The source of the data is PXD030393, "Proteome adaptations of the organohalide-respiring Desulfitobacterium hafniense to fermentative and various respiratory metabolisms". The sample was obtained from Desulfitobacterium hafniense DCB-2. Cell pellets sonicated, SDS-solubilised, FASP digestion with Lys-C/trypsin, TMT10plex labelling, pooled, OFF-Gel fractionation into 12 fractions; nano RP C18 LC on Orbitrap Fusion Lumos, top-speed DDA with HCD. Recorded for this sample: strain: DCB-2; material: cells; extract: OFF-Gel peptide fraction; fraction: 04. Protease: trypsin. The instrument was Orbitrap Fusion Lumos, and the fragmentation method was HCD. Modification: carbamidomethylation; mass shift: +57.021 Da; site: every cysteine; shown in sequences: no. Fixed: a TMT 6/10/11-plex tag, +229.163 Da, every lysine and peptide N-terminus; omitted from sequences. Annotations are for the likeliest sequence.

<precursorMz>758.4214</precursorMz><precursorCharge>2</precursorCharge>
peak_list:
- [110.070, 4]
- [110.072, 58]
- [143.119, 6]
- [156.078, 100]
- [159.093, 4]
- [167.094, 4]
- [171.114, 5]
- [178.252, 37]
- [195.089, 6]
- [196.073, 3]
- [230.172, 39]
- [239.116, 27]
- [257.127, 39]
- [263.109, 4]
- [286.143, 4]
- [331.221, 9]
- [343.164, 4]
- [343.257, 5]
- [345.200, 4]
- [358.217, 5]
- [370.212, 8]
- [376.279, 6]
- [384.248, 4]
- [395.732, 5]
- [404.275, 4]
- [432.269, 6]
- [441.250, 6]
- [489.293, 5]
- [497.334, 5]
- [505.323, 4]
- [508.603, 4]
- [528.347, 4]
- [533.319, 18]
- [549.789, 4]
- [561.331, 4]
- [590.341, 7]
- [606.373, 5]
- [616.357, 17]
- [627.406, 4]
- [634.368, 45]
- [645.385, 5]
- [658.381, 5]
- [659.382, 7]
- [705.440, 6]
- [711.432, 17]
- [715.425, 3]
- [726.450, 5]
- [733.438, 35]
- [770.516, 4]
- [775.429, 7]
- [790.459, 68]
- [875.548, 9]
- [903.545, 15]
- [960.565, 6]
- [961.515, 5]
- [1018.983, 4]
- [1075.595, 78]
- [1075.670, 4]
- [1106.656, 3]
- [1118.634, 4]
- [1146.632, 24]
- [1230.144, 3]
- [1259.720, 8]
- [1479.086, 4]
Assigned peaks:
  156.078 y1
  257.127 y2
  370.212 y3
  441.250 y4
  331.221 b1
  432.269 b2
  533.319 b3
  634.368 b4
  733.438 b5
  790.459 b6
  903.545 b7
  960.565 b8
  1075.595 b9
  1146.632 b10
  1259.720 b11
  239.116 y2-18
  616.357 b4-18
  715.425 b5-18
  404.275 a2
  505.323 a3
  606.373 a4
  705.440 a5
  875.548 a7
  1118.634 a10
  143.119 GL-28 internal
  171.114 GL internal
  286.143 LGD internal
  343.164 GLGD internal
  110.072 immonium H
  230.172 tag ion
Best hit: TTTTVGLGDALTH (confidence 99%)
Modifications: only the fixed ones
Molecular formula: C62[13C]4H111N16[15N]O23
Theoretical neutral mass: 1514.8143 Da
From protein: Formate--tetrahydrofolate ligase 2 (fhs2, Q24ZZ8)
Residues: 74-86
Order taken from the database: none